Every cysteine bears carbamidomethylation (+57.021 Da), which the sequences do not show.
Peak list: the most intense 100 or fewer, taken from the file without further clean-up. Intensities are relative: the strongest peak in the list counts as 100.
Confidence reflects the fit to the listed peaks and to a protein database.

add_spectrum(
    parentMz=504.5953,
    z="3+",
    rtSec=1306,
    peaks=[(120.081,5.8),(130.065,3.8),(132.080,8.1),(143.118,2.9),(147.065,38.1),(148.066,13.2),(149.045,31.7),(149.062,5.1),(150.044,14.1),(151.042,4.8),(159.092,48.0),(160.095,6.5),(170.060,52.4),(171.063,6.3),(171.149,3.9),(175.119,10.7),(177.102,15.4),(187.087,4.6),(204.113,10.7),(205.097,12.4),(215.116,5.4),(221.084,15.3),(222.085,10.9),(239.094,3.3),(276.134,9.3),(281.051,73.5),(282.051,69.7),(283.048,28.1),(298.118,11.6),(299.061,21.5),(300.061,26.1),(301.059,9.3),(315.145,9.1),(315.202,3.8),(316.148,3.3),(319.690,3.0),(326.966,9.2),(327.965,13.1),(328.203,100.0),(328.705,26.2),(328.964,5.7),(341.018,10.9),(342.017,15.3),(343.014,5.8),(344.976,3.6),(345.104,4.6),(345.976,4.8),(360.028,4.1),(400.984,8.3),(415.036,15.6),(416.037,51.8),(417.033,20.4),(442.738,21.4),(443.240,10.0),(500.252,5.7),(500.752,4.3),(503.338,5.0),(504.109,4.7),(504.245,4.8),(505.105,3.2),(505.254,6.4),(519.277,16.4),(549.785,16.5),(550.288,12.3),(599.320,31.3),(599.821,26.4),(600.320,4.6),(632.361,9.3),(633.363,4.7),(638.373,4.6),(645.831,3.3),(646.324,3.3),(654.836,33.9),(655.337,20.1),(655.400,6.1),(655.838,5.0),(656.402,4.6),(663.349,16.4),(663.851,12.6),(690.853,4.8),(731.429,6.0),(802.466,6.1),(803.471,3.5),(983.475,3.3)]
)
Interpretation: WQVVDNDPLNRR, 0.99
Elemental formula: C65H102N22O20; Calculated mass: 1510.7641 Da; Matched intensity: 38%; Neutral mass: 1510.764 Da
Fragment assignments:
328.203: y5^2
159.092: immonium W
654.836: y11-17^2
599.320: y10^2
599.821: y10^2 13C
328.705: y5^2 13C
442.738: y7^2
655.337: y11-17^2 13C
549.785: y9^2
663.349: y11^2
663.851: y11^2 13C
550.288: y9^2 13C
298.118: b2-17
175.119: y1
443.240: y7^2 13C
315.145: b2
160.095: immonium W 13C
655.400: y5
500.252: y8^2
655.838: y11-17^2 13C2
656.402: y5 13C
345.104: DND internal
638.373: y5-17
600.320: y10^2 13C2
500.752: y8^2 13C
316.148: b2 13C
319.690: y5-17^2

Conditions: Conditions of this sample: material: biological traces on historical clothing; extract: SDS-PAGE single band, trypsin digest. Proteins were proteolysed with trypsin. For these measurements the instrument was Orbitrap Astral.